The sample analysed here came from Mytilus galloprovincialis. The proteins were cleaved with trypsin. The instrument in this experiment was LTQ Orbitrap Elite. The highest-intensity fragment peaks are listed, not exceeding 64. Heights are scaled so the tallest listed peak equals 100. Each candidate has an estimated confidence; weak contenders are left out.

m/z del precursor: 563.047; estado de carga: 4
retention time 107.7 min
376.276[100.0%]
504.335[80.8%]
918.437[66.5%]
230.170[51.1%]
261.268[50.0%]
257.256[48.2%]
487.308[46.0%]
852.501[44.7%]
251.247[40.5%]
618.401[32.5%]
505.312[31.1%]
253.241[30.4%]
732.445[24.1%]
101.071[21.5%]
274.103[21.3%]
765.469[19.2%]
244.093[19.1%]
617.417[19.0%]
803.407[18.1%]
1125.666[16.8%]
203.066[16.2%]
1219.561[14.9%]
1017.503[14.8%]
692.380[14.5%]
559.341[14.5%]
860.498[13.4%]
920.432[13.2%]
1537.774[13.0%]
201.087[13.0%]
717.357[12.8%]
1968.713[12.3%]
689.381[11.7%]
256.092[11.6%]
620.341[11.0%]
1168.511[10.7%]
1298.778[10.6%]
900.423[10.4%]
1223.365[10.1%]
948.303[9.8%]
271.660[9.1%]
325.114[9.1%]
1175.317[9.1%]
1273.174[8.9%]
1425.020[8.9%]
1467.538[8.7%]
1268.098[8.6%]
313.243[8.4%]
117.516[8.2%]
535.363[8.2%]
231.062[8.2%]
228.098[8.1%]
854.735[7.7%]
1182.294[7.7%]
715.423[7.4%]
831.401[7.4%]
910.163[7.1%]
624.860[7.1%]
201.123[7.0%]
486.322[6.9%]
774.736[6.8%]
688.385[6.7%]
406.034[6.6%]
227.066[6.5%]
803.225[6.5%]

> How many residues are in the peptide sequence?
16 residues long.

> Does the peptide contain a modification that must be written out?
Yes. Reportable: a TMT 6/10/11-plex tag on K3 and a TMT 6/10/11-plex tag on K16.

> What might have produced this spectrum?
1) SNK[TMT6plex]EDDVSDAVQDIQK[TMT6plex] - 0.99

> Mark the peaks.
y1 376.276 | y2 504.335 | y3 617.417 | y4 732.445 | y5 860.498 | b3 559.341 | b4 688.385 | b5 803.407 | b6 918.437 | b7 1017.503 | b9 1219.561 | y2-H2O 486.322 | y2-NH3 487.308 | y4-NH3 715.423 | b3-NH3(2+) 271.660 | b6-H2O 900.423 | internal-SDA-H2O 256.092 | internal-SDA 274.103 | internal-K[TMT6plex]EDD 717.357 | imm(Q) 101.071 | whole tag 230.170

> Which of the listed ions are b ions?
b3, b4, b5, b6, b7 and b9.

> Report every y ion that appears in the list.
y1, y2, y3, y4 and y5.